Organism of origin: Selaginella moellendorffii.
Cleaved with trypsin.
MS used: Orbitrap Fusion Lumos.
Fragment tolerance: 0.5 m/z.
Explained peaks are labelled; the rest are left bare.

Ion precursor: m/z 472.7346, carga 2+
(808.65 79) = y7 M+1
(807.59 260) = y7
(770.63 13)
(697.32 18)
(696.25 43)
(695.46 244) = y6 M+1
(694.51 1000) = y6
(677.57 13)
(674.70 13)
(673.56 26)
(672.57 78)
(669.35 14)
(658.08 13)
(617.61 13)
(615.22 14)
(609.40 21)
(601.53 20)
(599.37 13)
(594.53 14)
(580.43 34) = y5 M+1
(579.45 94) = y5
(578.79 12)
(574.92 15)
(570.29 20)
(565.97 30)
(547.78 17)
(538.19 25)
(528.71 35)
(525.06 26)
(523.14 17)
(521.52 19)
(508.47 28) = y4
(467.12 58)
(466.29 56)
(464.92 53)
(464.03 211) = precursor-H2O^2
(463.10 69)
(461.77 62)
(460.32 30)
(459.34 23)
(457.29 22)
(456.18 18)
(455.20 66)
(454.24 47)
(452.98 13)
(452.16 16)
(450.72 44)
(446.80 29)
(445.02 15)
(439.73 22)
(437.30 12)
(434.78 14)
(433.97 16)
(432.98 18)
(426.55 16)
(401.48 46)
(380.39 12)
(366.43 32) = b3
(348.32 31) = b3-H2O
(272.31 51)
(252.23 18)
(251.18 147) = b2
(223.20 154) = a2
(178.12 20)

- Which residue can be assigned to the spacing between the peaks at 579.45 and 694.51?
  The two peaks differ by 115.06; this matches aspartate (D), residue mass 115.03.

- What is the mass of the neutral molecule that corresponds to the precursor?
  Take the m/z, subtract 1.00728, multiply what remains by 2, and you get 943.455 Da.

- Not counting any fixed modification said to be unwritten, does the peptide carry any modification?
  No, none.

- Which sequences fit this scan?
  HIDATMTR [99%]

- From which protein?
  Uncharacterized protein (SELMODRAFT_267815, D8RV35), residues 308 to 315.